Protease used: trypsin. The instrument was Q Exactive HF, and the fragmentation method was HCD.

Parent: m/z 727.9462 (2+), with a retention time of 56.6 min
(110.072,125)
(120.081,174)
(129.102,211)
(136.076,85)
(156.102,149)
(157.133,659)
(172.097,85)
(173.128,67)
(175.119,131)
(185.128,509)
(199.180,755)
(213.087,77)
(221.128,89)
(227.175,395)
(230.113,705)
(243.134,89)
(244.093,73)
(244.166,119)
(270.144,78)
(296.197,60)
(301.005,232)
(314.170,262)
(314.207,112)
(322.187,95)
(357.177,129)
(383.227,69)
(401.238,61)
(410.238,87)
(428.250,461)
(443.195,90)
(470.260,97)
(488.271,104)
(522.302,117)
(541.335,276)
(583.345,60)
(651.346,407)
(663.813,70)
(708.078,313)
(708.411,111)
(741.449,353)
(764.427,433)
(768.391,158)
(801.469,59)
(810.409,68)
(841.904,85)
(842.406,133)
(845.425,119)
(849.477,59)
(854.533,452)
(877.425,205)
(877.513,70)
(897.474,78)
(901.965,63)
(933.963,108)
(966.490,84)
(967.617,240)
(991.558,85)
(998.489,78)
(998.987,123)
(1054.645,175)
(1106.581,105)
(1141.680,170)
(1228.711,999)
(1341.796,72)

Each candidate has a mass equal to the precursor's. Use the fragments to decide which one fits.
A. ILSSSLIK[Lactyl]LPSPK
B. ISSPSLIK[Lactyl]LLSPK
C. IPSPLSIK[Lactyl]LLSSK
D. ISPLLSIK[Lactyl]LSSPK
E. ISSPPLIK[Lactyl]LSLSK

Selected: A, ILSSSLIK[Lactyl]LPSPK. For the b and y ions, the match counts are 14 for A, 2 for B, 1 for C, 2 for D and 1 for E.

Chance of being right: 90%
Identified fragments: 244.166: y2 | 428.250: y4 | 541.335: y5 | 741.449: y6 | 854.533: y7 | 967.617: y8 | 1054.645: y9 | 1141.680: y10 | 1228.711: y11 | 1341.796: y12 | 227.175: b2 | 314.207: b3 | 401.238: b4 | 488.271: b5 | 129.102: y1-H2O | 314.170: y3-NH3 | 410.238: y4-H2O | 296.197: b3-H2O | 383.227: b4-H2O | 470.260: b5-H2O | 583.345: b6-H2O | 199.180: a2